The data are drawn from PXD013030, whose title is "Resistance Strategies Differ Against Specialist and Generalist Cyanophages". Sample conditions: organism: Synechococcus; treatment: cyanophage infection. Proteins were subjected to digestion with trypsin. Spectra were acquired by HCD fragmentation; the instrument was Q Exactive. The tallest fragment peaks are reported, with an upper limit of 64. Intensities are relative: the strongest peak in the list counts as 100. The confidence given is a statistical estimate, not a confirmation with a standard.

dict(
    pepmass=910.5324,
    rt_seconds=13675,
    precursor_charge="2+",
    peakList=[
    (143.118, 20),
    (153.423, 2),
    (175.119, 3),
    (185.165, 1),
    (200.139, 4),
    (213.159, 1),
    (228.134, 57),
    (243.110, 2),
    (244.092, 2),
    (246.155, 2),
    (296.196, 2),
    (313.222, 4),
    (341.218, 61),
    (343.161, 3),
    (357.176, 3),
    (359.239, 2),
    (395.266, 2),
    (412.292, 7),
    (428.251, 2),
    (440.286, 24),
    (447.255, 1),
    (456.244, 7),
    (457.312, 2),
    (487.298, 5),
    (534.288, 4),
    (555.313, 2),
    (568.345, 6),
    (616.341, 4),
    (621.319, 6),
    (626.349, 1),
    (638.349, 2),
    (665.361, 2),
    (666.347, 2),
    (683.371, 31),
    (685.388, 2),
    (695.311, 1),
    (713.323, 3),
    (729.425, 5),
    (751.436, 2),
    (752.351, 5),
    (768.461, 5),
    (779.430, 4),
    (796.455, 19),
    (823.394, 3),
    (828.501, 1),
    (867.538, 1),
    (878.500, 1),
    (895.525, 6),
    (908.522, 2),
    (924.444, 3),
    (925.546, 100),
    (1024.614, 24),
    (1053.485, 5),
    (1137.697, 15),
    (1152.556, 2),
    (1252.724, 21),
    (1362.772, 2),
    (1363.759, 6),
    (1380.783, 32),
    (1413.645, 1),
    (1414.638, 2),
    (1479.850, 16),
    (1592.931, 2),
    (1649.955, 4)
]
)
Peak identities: y1 (175.119), y2 (246.155), y3 (359.239), y4 (487.298), y5 (616.341), y6 (729.425), y8 (925.546), y9 (1024.614), y10 (1137.697), y11 (1252.724), y12 (1380.783), y13 (1479.850), y14 (1592.931), y15 (1649.955), b2 (228.134), b3 (341.218), b4 (440.286), b5 (568.345), b6 (683.371), b7 (796.455), b8 (895.525), y8-NH3 (908.522), y12-H2O (1362.772), y12-NH3 (1363.759), b6-H2O (665.361), b6-NH3 (666.347), b7-NH3 (779.430), b8-NH3 (878.500), a1 (143.118), a2 (200.139), a3 (313.222), a4 (412.292), a7 (768.461), internal LV-CO (185.165), internal LV (213.159), internal QD (244.092), internal VPV (296.196), internal VQD (343.161), internal QDL (357.176), internal LVQD (456.244)
Possible peptides:
* [Carbamidomethyl]-IGLVQDLVPVLEQIAR | 85%
Formula: C82H142N22O24
Precursor error: -3.6 ppm
Matched intensity: 90%
Cleavages seen: 14 of 15
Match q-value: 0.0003